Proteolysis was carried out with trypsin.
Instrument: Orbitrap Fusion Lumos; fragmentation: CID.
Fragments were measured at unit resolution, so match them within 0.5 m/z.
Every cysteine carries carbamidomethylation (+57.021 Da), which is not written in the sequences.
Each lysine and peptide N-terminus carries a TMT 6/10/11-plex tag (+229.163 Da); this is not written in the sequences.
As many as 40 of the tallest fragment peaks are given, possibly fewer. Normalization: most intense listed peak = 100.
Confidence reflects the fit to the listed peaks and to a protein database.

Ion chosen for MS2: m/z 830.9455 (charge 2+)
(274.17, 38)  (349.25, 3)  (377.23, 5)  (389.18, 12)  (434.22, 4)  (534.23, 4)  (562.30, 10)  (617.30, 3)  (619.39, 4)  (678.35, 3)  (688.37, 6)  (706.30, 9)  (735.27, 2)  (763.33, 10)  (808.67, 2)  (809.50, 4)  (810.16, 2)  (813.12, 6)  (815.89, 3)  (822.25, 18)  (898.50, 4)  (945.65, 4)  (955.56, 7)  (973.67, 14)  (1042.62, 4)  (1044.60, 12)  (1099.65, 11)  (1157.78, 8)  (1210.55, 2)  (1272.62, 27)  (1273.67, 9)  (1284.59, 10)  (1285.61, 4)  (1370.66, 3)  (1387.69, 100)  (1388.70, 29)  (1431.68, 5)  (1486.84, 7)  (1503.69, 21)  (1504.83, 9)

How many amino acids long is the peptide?
A total of 14 residues.

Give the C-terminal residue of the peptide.
Arginine (R).

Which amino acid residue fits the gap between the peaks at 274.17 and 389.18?
Observed difference: 115.01. Matching residue: aspartate (D). Residue mass: 115.03.

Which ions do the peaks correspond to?
1387.69 b12, 274.17 y2, 1388.70 b12 iso1, 1272.62 b11, 822.25 prec-H2O(2+), 973.67 b8, 389.18 y3, 1044.60 b9, 1099.65 y11, 562.30 b3, 1284.59 y13, 763.33 b6, 1273.67 b11 iso1, 706.30 b5, 1157.78 b10, 1486.84 b13, 377.23 b1, 898.50 y8, 1042.62 y10, 619.39 b4, 434.22 b2, 1285.61 y13 iso1, 534.23 a3, 617.30 y5, 1370.66 b12-NH3, 678.35 a5, 349.25 a1, 735.27 a6, 1210.55 y12-NH3

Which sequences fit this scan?
FGQGSGPIALDDVR (confidence 0.99)

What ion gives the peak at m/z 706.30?
That's b5 at m/z 706.30, in other words the first 5 residues (FGQGS), charge 1+.

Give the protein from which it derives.
Scavenger receptor cysteine-rich domain-containing protein DMBT1 (DMBT1, Q9UGM3), residues 157 to 170.